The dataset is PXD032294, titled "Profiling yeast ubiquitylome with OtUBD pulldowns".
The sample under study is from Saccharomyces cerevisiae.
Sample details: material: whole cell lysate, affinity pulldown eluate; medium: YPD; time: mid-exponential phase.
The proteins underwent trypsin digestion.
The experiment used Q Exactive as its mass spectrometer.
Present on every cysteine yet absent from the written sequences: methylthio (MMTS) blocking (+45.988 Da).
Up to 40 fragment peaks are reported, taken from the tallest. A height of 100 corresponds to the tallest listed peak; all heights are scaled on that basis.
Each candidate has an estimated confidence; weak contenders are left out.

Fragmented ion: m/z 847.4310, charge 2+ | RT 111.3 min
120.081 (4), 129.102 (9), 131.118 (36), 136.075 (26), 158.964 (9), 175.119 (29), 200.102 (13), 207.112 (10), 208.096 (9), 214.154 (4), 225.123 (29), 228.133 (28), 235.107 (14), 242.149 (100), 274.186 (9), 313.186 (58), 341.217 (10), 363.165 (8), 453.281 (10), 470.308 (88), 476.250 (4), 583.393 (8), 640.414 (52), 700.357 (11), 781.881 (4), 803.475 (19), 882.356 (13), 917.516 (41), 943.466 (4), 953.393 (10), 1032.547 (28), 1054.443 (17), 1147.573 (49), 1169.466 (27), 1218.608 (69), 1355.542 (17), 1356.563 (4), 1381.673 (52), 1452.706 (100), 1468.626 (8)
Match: IQAYADDNYGLPVVR
Conf.: 99%
Modifications: none; Monoisotopic mass: 1692.8471 Da; Protein match: ARF guanine-nucleotide exchange factor 2 (GEA2, P39993); Location: 319-333; Taxon: Saccharomyces cerevisiae; Observed mass: 1692.847 Da; Residues the ladder does not order: I1-Q2, P12-V13
Identified fragments: 136.075 immonium Y, 175.119 y1, 200.102 internal-QA, 207.112 internal-AY-CO, 214.154 a2, 225.123 b2-NH3, 235.107 internal-AY, 242.149 b2, 274.186 y2, 313.186 b3, 363.165 internal-QAY, 453.281 y4-NH3, 470.308 y4, 476.250 b4, 583.393 y5, 640.414 y6, 781.881 y14-H2O++, 803.475 y7, 917.516 y8, 1032.547 y9, 1054.443 b9, 1147.573 y10, 1218.608 y11, 1381.673 y12, 1452.706 y13